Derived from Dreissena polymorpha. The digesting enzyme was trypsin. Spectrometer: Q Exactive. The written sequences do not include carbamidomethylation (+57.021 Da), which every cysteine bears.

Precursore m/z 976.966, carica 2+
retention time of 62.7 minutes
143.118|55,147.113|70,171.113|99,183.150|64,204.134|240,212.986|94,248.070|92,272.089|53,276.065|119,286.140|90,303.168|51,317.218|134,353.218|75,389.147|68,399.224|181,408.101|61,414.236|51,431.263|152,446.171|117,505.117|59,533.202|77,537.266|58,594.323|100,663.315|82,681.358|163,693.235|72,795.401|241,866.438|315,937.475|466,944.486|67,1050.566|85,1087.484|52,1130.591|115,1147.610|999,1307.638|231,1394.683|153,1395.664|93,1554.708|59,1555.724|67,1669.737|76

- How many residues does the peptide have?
  18 residues.

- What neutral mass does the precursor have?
  Neutral mass = 2 × (m/z − 1.00728) = 1951.917 Da.

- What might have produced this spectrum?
  IGIDCSCPIAANSYNLGK (very strong)

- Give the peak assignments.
  1147.610 y11, 937.475 y9, 866.438 y8, 795.401 y7, 204.134 y2, 1307.638 y12, 399.224 b4, 681.358 y6, 1394.683 y13, 431.263 y4, 317.218 y3, 276.065 internal-DC, 446.171 internal-GIDC, 1130.591 y11-17, 594.323 y5, 171.113 b2, 248.070 internal-CS, 286.140 internal-GID, 1050.566 y10, 1669.737 y15, 353.218 internal-PIAA, 147.113 y1, 389.147 internal-IDC, 1555.724 y14+i, 408.101 internal-CSC, 1554.708 y14, 143.118 a2, 1087.484 b10, 414.236 y4-17

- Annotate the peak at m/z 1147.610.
  The ion y11 accounts for m/z 1147.610: the last 11 residues (PIAANSYNLGK), charge 1+.

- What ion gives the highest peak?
  m/z 1147.610 = y11; the last 11 residues (PIAANSYNLGK), charge 1+.